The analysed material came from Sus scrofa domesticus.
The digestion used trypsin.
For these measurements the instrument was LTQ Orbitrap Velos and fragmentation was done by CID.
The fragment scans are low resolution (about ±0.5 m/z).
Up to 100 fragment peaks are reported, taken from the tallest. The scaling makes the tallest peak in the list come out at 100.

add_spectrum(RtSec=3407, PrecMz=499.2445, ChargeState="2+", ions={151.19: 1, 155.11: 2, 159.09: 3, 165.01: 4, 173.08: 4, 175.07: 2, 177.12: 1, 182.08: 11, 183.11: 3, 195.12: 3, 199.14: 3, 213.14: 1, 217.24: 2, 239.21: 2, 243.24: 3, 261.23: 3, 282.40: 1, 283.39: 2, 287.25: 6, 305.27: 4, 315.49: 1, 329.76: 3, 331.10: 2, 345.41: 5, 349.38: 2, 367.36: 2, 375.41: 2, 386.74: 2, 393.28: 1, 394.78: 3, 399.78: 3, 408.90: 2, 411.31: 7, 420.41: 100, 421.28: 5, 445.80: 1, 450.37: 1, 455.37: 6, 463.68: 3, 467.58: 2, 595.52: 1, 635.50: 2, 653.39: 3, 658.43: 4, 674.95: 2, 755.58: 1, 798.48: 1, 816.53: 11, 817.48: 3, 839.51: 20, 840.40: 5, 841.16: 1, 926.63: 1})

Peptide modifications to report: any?
None.

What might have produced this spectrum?
ASPFHIYY (95%)

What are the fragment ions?
182.08 (y1); 839.51 (y6); 420.41 (y6++); 159.09 (b2); 653.39 (b6); 816.53 (b7); 817.48 (b7 isotope); 840.40 (y6 isotope)